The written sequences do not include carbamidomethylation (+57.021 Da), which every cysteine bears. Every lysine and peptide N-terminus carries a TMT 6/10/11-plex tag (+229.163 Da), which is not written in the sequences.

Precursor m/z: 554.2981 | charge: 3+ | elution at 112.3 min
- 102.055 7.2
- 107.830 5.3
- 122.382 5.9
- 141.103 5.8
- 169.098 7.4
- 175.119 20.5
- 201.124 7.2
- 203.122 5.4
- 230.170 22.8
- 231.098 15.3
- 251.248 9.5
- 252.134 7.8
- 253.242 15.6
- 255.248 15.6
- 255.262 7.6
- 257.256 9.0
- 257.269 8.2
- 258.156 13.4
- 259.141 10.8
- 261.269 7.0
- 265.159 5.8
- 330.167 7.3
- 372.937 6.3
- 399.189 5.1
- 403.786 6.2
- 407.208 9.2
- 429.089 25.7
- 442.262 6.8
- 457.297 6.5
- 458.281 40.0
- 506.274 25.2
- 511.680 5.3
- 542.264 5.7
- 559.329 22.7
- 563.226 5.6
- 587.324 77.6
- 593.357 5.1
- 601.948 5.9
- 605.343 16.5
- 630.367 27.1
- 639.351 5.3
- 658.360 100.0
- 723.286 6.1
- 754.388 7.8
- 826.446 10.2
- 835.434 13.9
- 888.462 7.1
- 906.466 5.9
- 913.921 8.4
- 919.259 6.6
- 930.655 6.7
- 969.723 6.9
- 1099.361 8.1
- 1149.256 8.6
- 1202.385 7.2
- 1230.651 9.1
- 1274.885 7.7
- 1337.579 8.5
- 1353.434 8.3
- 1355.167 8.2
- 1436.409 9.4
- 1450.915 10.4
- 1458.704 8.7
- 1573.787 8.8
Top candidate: LDEAPATEVVMTR
Assignment confidence: 99%
Mods: only the fixed ones | Elemental formula: C68[13C]4H122N17[15N]O24S | Order not shown by the fragments: L1-D2, T7-E8, M11-T12
Assignments:
- 102.055 7.2 imm E
- 107.830 5.3 ?
- 122.382 5.9 ?
- 141.103 5.8 int AP-28
- 169.098 7.4 int AP
- 175.119 20.5 y1
- 201.124 7.2 ?
- 203.122 5.4 ?
- 230.170 22.8 tag ion
- 231.098 15.3 int TE
- 251.248 9.5 ?
- 252.134 7.8 ?
- 253.242 15.6 ?
- 255.248 15.6 ?
- 255.262 7.6 ?
- 257.256 9.0 ?
- 257.269 8.2 ?
- 258.156 13.4 y2-18
- 259.141 10.8 y2-17
- 261.269 7.0 ?
- 265.159 5.8 ?
- 330.167 7.3 int TEV
- 372.937 6.3 ?
- 399.189 5.1 int PATE
- 403.786 6.2 ?
- 407.208 9.2 y3
- 429.089 25.7 ?
- 442.262 6.8 ?
- 457.297 6.5 ?
- 458.281 40.0 b2
- 506.274 25.2 y4
- 511.680 5.3 ?
- 542.264 5.7 ?
- 559.329 22.7 a3
- 563.226 5.6 ?
- 587.324 77.6 b3
- 593.357 5.1 ?
- 601.948 5.9 ?
- 605.343 16.5 y5
- 630.367 27.1 a4
- 639.351 5.3 ?
- 658.360 100.0 b4
- 723.286 6.1 ?
- 754.388 7.8 ?
- 826.446 10.2 b6
- 835.434 13.9 y7
- 888.462 7.1 y8-18
- 906.466 5.9 y8
- 913.921 8.4 ?
- 919.259 6.6 ?
- 930.655 6.7 ?
- 969.723 6.9 ?
- 1099.361 8.1 ?
- 1149.256 8.6 ?
- 1202.385 7.2 ?
- 1230.651 9.1 ?
- 1274.885 7.7 ?
- 1337.579 8.5 ?
- 1353.434 8.3 ?
- 1355.167 8.2 ?
- 1436.409 9.4 ?
- 1450.915 10.4 ?
- 1458.704 8.7 ?
- 1573.787 8.8 ?

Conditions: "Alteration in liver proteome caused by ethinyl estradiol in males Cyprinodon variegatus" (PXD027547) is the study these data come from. Organism of origin: Cyprinodon variegatus. Conditions of this sample: run type: fraction series; material: liver; sex: male; TMT mix: 5 ethinyl estradiol 100 ng/L pools and 5 solvent control (DMSO) pools; time: 7 days exposure. Cleaved with trypsin. For these measurements the instrument was LTQ Orbitrap Elite.